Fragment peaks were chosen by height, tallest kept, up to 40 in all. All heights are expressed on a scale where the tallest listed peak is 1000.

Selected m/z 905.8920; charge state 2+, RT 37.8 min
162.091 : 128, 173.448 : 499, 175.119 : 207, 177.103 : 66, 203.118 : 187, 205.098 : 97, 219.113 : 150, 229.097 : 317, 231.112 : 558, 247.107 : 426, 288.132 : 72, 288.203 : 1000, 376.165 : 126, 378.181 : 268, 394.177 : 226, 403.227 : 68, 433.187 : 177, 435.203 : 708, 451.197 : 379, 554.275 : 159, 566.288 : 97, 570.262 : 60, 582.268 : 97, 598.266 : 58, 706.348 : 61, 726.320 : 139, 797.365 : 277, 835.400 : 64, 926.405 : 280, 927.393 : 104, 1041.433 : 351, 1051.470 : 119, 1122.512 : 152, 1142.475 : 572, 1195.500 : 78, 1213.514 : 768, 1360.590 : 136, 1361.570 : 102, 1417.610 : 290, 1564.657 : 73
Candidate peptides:
- [Acetyl]-FGFGFATDEAC[Carbamidomethyl]YDIR, more likely than not, 80%
Observed mass: 1809.769 Da
Annotated peaks: y1 +R at 175.119, y2 +I at 288.203, y3 +D at 403.227, y4 +Y at 566.288, y5 +C[Carbamidomethyl] at 726.320, y6 +A at 797.365, y7 +E at 926.405, y8 +D at 1041.433, y9 +T at 1142.475, y10 +A at 1213.514, y11 +F at 1360.590, y12 +G at 1417.610, y13 +F at 1564.657, b2 +[Acetyl]-FG at 247.107, b3 +F at 394.177, b4 +G at 451.197, b5 +F at 598.266, y10-H2O at 1195.500, b2-H2O at 229.097, b3-H2O at 376.165, b4-H2O at 433.187, a1 at 162.091, a2 at 219.113, internal GF-CO at 177.103, internal GF at 205.098

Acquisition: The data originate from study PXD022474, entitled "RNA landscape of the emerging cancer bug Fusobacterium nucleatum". Taxonomy: Fusobacterium nucleatum subsp. nucleatum ATCC 23726. Conditions of this sample: strain: ATCC 23726. Proteins were subjected to digestion with trypsin. Acquired on Orbitrap Fusion with HCD.